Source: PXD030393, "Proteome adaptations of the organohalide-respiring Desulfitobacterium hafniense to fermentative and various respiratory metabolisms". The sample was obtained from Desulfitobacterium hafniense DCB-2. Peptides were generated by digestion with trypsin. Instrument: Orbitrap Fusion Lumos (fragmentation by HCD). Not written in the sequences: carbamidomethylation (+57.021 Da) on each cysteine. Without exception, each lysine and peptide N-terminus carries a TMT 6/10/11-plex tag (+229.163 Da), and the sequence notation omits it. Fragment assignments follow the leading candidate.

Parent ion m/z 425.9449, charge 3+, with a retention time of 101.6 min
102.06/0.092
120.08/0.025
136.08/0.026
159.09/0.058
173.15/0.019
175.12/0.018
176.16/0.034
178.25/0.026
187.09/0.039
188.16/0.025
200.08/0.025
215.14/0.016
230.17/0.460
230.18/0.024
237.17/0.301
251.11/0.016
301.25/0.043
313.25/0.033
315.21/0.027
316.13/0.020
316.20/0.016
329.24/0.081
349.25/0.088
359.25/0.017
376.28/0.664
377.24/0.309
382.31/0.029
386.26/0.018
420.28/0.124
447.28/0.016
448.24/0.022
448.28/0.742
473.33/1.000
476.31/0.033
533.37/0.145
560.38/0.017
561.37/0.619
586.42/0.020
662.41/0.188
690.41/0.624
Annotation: y1 (376.28); y2 (473.33); y2^2 (237.17); y3 (586.42); b1 (377.24); b2 (448.28); b3 (561.37); b4 (690.41); y1-NH3 (359.25); a1 (349.25); a2 (420.28); a3 (533.37); a4 (662.41); immonium E (102.06); immonium F (120.08); tag ion (230.17)
Peptide candidates:
1. FALELPK - 99%
Calculated mass: 1274.8004 Da | Precursor mass error: +9.8 ppm | Backbone bonds with an ion: 6 of 6 | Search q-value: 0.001 | From protein: DUF169 domain-containing protein (Dhaf_2252, B8FSS2) | Location: 105-111 | Measured neutral mass: 1274.813 Da